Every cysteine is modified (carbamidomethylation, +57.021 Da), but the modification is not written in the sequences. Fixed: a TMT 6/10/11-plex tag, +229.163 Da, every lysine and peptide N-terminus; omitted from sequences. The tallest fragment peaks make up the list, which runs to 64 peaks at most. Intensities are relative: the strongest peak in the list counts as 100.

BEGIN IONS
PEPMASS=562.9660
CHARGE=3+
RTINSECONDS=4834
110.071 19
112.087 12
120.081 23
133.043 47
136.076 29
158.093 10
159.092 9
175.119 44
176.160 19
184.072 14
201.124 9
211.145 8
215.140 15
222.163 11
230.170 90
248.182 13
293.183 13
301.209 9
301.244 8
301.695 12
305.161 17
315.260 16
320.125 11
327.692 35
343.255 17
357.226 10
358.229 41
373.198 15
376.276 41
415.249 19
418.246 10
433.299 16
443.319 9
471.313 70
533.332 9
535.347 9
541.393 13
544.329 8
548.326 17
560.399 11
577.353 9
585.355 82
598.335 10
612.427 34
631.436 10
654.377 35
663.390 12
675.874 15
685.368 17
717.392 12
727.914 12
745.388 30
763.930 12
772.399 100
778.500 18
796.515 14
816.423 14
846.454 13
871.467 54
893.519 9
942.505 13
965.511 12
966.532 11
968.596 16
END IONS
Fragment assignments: Imm-R-NH3 112.09 | Imm-F 120.08 | Imm-C(cam) 133.04 | Imm-Y 136.08 | y1-NH3 158.09 | y1 175.12 | cleaved tag 230.17 | y2-NH3 305.16 | b2 358.23 | y3-NH3 418.25 | a3 443.32 | b3 471.31 | b4 585.36 | y4 598.34 | y5 685.37 | a5 717.39 | b5 745.39 | y6 772.40 | b6 816.42 | y7 871.47 | y8 942.51
Candidates:
  GAINCAVSSYLFR - 0.99
Modified residues: only the fixed ones | Formula: C72[13C]4H120N19[15N]O21S | Calculated mass: 1685.8762 Da | Matched intensity: 53% | Bond coverage: 9 of 12 | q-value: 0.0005 | Measured neutral mass: 1685.876 Da

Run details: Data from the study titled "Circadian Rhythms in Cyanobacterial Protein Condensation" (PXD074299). Organism: Synechococcus elongatus PCC 7942 = FACHB-805. Pellet and supernatant proteins chloroform-methanol extracted, trypsin digested, TMT labelled and fractionated; nano C18 Reprosil column, 180 min ACN gradient, Orbitrap Fusion Lumos DDA top20 HCD. Experimental condition: strain: PCC 7942; time: dusk; extract: insoluble pellet fraction. The peptides result from digestion with trypsin. Spectra from Orbitrap Fusion Lumos, fragmentation method HCD.